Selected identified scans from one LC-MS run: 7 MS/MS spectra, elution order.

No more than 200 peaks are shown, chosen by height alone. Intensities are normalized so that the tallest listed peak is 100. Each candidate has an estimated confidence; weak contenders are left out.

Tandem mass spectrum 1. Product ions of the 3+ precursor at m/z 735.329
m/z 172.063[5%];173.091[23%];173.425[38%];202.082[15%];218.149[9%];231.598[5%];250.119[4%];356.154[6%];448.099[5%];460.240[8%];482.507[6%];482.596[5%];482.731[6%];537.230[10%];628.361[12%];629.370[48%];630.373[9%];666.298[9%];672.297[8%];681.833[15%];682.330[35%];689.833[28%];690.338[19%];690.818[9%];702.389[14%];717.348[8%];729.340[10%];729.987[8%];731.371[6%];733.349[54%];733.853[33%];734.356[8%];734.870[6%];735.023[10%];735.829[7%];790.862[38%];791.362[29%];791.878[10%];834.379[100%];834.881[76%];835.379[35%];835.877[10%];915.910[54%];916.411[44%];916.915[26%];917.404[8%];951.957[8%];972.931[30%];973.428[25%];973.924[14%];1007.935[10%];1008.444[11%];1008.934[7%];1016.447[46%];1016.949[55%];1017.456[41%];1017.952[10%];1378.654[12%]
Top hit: TASNYSDSPTYEADREQAAK, 90%
Fragment annotation:
173.09	b2
202.08	SN internal
218.15	y2
356.15	b4-H2O
537.23	b5
689.83	y12++
690.34	y12++ isotope
702.39	y6
733.35	y13++
733.85	y13++ isotope
734.36	y13++ 2nd isotope
790.86	y14++
791.36	y14++ isotope
834.38	y15++
834.88	y15++ isotope
835.38	y15++ 2nd isotope
835.88	y15++ 3rd isotope
915.91	y16++
916.41	y16++ isotope
916.92	y16++ 2nd isotope
972.93	y17++
973.43	y17++ isotope
973.92	y17++ 2nd isotope
1007.94	y18-NH3++
1008.44	y18-NH3++ isotope
1016.45	y18++
1016.95	y18++ isotope
1017.46	y18++ 2nd isotope
1017.95	y18++ 3rd isotope
1378.65	y12

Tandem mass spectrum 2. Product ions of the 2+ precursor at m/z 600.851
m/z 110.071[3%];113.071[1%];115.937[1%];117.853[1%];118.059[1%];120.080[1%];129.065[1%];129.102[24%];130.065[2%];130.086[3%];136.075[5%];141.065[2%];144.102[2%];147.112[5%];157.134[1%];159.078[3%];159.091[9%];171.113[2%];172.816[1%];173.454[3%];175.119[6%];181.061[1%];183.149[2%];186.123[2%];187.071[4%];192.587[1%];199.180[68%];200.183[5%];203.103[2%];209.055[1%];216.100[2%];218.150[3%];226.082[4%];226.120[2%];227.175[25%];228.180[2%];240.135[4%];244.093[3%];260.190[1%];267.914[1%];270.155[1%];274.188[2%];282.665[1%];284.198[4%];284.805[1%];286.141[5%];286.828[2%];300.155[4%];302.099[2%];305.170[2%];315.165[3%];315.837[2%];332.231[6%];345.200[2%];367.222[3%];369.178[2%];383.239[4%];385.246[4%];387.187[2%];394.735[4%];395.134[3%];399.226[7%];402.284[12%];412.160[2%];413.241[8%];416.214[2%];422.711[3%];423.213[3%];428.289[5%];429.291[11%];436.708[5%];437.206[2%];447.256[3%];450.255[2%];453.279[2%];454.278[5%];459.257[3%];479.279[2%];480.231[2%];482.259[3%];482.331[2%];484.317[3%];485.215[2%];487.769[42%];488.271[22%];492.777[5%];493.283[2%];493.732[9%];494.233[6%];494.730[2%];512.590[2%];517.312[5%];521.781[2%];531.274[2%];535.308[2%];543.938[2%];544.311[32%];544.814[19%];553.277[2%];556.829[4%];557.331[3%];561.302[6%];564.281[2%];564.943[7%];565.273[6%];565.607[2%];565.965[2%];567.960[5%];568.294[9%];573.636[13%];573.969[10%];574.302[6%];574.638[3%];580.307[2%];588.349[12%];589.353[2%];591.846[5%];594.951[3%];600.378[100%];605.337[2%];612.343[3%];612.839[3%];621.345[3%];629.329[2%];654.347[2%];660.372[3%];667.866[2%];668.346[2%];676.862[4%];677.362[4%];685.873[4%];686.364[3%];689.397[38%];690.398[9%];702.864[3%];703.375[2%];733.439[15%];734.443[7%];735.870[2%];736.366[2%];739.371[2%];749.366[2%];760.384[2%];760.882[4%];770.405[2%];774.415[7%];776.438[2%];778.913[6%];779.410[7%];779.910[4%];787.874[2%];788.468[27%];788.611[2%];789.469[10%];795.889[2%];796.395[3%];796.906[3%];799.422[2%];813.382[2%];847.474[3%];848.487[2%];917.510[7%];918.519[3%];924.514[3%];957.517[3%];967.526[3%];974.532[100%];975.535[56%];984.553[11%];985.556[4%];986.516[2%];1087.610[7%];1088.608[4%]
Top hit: IIGEVTADKVR, 99%
Fragment annotation:
159.08	GE-CO internal
171.11	IG internal
175.12	y1
187.07	GE internal
199.18	a2
200.18	a2 isotope
227.18	b2
228.18	b2 isotope
274.19	y2
284.20	b3
286.14	GEV internal
300.16	IGE internal
315.17	ADK internal
345.20	y6++
385.25	a4
387.19	GEVT internal
394.74	y7++
399.23	IGEV internal
402.28	y3
413.24	b4
416.21	TADK internal
450.26	y8-H2O++
459.26	y8++
487.77	y9++
488.27	y9++ isotope
517.31	y4
535.31	y10-H2O++
544.31	y10++
544.81	y10++ isotope
588.35	y5
589.35	y5 isotope
591.85	precursor-H2O++
689.40	y6
690.40	y6 isotope
788.47	y7
789.47	y7 isotope
799.42	b8
917.51	y8
918.52	y8 isotope
974.53	y9
975.54	y9 isotope
1087.61	y10
1088.61	y10 isotope

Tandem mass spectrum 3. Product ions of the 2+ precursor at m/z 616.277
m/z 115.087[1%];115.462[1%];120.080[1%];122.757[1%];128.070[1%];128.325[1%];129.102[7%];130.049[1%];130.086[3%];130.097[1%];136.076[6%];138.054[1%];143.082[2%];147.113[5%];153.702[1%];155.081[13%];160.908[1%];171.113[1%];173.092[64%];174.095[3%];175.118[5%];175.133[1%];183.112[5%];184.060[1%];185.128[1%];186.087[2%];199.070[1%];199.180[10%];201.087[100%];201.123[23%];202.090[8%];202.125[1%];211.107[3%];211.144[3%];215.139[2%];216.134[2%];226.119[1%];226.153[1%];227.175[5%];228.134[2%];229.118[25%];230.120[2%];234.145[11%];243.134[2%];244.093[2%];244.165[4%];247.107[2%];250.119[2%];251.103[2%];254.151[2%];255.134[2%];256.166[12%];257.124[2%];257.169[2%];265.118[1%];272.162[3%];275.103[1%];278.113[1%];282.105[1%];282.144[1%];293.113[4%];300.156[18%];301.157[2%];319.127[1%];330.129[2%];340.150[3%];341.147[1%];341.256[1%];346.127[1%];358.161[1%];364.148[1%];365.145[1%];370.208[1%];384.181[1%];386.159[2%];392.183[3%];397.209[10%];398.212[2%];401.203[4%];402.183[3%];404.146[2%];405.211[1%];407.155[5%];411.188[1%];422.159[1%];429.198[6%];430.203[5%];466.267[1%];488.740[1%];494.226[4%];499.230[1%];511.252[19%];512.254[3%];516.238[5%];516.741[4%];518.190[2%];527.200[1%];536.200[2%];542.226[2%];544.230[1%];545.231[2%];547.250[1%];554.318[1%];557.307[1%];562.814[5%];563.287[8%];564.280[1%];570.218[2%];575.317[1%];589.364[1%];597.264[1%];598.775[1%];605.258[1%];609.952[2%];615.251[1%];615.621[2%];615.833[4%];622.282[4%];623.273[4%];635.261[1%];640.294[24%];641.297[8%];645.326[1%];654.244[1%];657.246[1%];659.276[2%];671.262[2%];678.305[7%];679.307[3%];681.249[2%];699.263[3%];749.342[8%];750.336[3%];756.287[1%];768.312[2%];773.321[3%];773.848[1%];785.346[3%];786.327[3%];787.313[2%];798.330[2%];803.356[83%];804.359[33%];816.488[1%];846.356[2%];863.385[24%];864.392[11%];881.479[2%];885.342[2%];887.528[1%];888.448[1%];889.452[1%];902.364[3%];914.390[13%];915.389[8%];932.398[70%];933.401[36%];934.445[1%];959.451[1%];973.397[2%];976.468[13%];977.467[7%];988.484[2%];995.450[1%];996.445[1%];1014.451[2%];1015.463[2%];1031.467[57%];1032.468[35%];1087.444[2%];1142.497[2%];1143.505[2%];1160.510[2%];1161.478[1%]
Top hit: AEVEYENYSK, 99%
Fragment annotation:
129.10	y1-H2O
130.09	y1-NH3
136.08	Imm-Y
147.11	y1
173.09	a2
174.10	a2 isotope
201.09	b2
201.12	EV-CO internal
202.09	b2 isotope
202.13	EV-CO internal isotope
211.11	EV-H2O internal
216.13	y2-H2O
229.12	EV internal
230.12	EV internal isotope
234.15	y2
244.09	EN internal
250.12	NY-CO internal
251.10	YS internal
265.12	EY-CO internal
272.16	a3
275.10	EY-H2O internal
278.11	NY internal
282.14	b3-H2O
293.11	EY internal
300.16	b3
301.16	b3 isotope
340.15	EVE-H2O internal
358.16	EVE internal
365.15	NYS internal
392.18	VEY internal
397.21	y3
398.21	y3 isotope
401.20	a4
402.18	y6++
404.15	EYE-H2O internal
407.16	YEN internal
411.19	b4-H2O
422.16	EYE internal
429.20	b4
494.23	y4-NH3
511.25	y4
512.25	y4 isotope
516.24	y8++
516.74	y8++ isotope
536.20	EYEN internal
570.22	YENY internal
622.28	y5-H2O
623.27	y5-NH3
640.29	y5
641.30	y5 isotope
785.35	y6-H2O
786.33	y6-NH3
803.36	y6
804.36	y6 isotope
914.39	y7-H2O
915.39	y7-H2O isotope
932.40	y7
933.40	y7 isotope
1031.47	y8
1032.47	y8 isotope
1142.50	y9-H2O
1143.51	y9-H2O isotope
1160.51	y9

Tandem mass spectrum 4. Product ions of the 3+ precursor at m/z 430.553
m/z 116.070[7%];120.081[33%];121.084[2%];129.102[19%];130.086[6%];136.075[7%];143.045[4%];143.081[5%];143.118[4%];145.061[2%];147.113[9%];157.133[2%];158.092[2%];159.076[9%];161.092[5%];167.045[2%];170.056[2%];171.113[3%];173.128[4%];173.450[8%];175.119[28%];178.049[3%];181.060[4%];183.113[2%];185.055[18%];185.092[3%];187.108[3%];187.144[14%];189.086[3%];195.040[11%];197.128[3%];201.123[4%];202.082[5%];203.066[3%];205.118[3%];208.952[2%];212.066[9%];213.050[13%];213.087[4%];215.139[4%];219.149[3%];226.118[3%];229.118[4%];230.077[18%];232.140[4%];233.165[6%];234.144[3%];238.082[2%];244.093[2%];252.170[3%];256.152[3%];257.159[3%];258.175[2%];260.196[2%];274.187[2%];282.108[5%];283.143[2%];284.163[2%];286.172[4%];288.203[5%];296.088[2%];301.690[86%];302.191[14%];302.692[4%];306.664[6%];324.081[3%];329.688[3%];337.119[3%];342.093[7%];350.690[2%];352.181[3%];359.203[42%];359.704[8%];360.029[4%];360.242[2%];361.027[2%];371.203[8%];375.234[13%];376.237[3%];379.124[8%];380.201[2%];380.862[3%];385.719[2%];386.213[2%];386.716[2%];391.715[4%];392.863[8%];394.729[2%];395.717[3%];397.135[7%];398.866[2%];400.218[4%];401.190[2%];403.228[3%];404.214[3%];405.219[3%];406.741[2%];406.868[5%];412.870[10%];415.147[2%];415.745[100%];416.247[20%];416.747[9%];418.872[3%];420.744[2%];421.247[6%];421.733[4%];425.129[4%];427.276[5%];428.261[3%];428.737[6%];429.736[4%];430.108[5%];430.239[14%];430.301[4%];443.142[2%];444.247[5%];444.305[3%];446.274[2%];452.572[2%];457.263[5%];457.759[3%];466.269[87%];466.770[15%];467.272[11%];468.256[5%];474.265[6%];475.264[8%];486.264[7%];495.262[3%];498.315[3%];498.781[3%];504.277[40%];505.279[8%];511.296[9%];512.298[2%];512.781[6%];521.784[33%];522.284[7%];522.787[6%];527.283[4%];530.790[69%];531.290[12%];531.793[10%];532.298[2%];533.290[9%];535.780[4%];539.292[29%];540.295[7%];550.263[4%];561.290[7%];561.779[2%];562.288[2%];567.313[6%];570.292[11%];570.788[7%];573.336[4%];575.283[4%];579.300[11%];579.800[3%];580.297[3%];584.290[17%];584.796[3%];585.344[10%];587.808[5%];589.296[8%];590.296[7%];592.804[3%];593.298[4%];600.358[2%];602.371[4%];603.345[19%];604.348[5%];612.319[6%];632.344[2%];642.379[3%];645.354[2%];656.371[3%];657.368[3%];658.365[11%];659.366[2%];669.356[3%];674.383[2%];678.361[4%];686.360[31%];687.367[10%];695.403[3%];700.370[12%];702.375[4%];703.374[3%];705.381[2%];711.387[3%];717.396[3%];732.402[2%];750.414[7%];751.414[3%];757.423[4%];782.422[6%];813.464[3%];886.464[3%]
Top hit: DNETLDSALRR, 99%
Fragment annotation:
158.09	y1-NH3
159.08	SA internal
175.12	y1
185.06	DS-H2O internal
187.14	TL-CO internal
197.13	TL-H2O internal
201.12	LD-CO internal
202.08	a2
203.07	DS internal
212.07	b2-H2O
213.05	b2-NH3
215.14	TL internal
229.12	LD internal
230.08	b2
244.09	NE internal
258.18	y4++
301.69	y5++
302.19	y5++ isotope
302.69	y5++ 2nd isotope
342.09	b3-NH3
350.69	y6-NH3++
359.20	y6++
359.70	y6++ isotope
406.74	y7-H2O++
415.75	y7++
416.25	y7++ isotope
416.75	y7++ 2nd isotope
427.28	y3-NH3
428.26	SALR internal
443.14	b4-NH3
444.31	y3
457.26	y8-H2O++
457.76	y8-NH3++
466.27	y8++
466.77	y8++ isotope
467.27	y8++ 2nd isotope
498.32	y4-NH3
521.78	y9-H2O++
522.28	y9-H2O++ isotope
522.79	y9-H2O++ 2nd isotope
530.79	y9++
531.29	y9++ isotope
531.79	y9++ 2nd isotope
532.30	y9++ 3rd isotope
579.30	y10-NH3++
579.80	y10-NH3++ isotope
580.30	y10-NH3++ 2nd isotope
585.34	y5-NH3
587.81	y10++
602.37	y5
700.37	y6-NH3
717.40	y6
813.46	y7-NH3

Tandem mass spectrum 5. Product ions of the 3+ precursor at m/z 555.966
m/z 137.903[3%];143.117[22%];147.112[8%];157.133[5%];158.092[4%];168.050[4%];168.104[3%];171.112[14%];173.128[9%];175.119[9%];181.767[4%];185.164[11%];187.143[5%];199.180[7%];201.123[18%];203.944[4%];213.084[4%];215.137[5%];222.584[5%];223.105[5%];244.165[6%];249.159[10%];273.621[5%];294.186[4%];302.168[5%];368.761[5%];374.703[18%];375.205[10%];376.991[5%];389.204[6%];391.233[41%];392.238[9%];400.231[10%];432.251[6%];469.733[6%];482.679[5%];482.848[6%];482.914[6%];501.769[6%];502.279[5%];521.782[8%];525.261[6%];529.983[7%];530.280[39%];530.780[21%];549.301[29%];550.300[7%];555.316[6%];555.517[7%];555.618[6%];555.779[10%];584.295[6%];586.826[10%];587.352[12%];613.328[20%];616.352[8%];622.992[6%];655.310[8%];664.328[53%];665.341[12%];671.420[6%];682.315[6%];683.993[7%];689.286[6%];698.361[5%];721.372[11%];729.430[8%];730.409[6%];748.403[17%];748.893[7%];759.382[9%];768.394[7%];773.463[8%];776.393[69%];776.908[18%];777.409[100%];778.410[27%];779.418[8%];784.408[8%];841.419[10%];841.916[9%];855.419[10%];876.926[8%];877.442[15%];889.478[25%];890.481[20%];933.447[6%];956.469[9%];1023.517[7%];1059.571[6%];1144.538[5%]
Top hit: LGDKAQYIIDSAPFK, 99%
Fragment annotation:
143.12	a2
147.11	y1
171.11	b2
389.20	y7++
391.23	y3
392.24	y3 isotope
549.30	y5
550.30	y5 isotope
613.33	b6
664.33	y6
748.40	y13++
768.39	y14-NH3++
776.39	b7
776.91	y14++
777.41	y7
778.41	y7 isotope
779.42	y7 2nd isotope
889.48	b8
890.48	b8 isotope

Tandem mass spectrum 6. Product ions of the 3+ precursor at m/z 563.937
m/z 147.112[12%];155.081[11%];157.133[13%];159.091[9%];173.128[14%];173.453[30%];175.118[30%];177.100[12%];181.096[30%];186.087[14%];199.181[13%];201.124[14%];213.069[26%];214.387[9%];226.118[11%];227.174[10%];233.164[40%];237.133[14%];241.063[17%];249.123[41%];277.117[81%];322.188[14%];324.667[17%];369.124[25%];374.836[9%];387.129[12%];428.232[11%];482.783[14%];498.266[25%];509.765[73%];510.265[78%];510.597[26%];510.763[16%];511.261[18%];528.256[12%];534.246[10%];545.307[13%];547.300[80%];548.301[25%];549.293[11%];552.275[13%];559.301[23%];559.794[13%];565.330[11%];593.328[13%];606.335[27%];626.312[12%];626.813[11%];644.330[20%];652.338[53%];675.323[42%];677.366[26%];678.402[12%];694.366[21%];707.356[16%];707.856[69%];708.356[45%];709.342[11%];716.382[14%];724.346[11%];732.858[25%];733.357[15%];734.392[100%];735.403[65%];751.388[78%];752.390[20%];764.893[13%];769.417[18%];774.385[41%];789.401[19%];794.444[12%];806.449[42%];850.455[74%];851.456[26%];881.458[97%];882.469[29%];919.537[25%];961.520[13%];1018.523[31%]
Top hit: C[+58.0055]PQWVHFGAGNIFR, 90%
Fragment annotation:
159.09	Imm-W
175.12	y1
186.09	GAG internal
241.06	b2-H2O
322.19	y2
369.12	b3-H2O
387.13	b3
509.77	y9++
510.27	y13+++
510.60	y13+++ isotope
559.30	y10++
606.34	y5
652.34	y11++
677.37	y6
707.86	y12-NH3++
708.36	y12-NH3++ isotope
734.39	y7
764.89	y13++
881.46	y8
882.47	y8 isotope
1018.52	y9

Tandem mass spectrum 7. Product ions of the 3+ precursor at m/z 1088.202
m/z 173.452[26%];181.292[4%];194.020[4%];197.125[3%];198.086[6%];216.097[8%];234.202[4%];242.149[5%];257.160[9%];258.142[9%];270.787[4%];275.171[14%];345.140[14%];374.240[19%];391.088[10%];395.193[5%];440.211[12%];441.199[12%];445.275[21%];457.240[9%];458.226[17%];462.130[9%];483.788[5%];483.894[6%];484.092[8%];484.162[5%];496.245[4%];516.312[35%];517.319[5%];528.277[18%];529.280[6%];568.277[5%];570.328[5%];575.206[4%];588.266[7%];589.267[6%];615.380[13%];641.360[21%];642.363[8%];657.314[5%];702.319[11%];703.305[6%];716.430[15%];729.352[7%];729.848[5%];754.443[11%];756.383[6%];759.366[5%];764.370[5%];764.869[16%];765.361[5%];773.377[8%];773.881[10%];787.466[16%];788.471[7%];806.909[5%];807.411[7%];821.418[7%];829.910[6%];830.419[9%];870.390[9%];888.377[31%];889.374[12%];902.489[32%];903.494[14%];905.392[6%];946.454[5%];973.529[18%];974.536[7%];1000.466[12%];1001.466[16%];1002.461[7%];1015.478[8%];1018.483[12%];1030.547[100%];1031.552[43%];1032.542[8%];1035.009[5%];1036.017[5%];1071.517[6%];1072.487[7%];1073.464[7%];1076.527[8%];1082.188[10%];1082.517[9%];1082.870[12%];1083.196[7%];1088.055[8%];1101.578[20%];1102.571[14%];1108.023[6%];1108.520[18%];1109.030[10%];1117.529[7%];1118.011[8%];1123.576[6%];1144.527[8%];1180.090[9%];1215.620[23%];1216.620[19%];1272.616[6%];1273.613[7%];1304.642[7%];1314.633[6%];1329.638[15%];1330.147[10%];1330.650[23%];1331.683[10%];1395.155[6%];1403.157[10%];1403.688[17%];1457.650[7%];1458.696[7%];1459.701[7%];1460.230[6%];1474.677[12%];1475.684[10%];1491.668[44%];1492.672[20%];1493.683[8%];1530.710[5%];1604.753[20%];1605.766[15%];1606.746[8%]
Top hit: QSELFDNAIADKAAAIIC[+58.0055]DNAGADATVAAVQK, 90%
Fragment annotation:
198.09	b2-H2O
216.10	b2
242.15	VAA internal
257.16	y2-H2O
258.14	y2-NH3
275.17	y2
345.14	b3
374.24	y3
391.09	C[+58.0055]DN internal
440.21	b4-H2O
441.20	b4-NH3
445.28	y4
458.23	b4
462.13	C[+58.0055]DNA internal
516.31	y5
517.32	y5 isotope
588.27	b5-NH3
589.27	b5-NH3 isotope
615.38	y6
657.31	y14-NH3++
716.43	y7
729.35	b14-NH3++
729.85	b14-NH3++ isotope
764.37	b15-H2O++
764.87	b15-NH3++
773.38	b15++
773.88	b15++ isotope
787.47	y8
788.47	y8 isotope
821.42	b16-NH3++
829.91	b16++
888.38	b8-NH3
889.37	b8-NH3 isotope
902.49	y9
903.49	y9 isotope
905.39	b8
973.53	y10
974.54	y10 isotope
1000.47	b9-H2O
1001.47	b9-NH3
1002.46	b9-NH3 isotope
1015.48	b19-H2O++
1018.48	b9
1030.55	y11
1031.55	y11 isotope
1071.52	b10-H2O
1072.49	b10-NH3
1082.19	precursor-H2O+++
1082.52	precursor-H2O+++ isotope
1101.58	y12
1108.02	b21-H2O++
1108.52	b21-NH3++
1109.03	b21-NH3++ isotope
1215.62	y13
1216.62	y13 isotope
1314.63	b12-H2O
1329.64	y27++
1330.15	y27++ isotope
1330.65	y14
1403.69	b13
1491.67	y15
1492.67	y15 isotope
1493.68	y15 2nd isotope
1604.75	y16
1605.77	y16 isotope

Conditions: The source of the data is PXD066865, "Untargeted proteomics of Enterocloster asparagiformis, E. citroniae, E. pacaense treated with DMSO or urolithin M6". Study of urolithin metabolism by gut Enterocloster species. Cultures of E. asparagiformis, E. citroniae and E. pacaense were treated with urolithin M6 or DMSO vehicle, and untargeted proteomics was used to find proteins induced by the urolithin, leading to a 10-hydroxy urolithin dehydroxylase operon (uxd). The sample: material: cell lysate; treatment: vehicle (DMSO); time: 4 h. Proteolysis: trypsin. Instrument of acquisition: Orbitrap Fusion.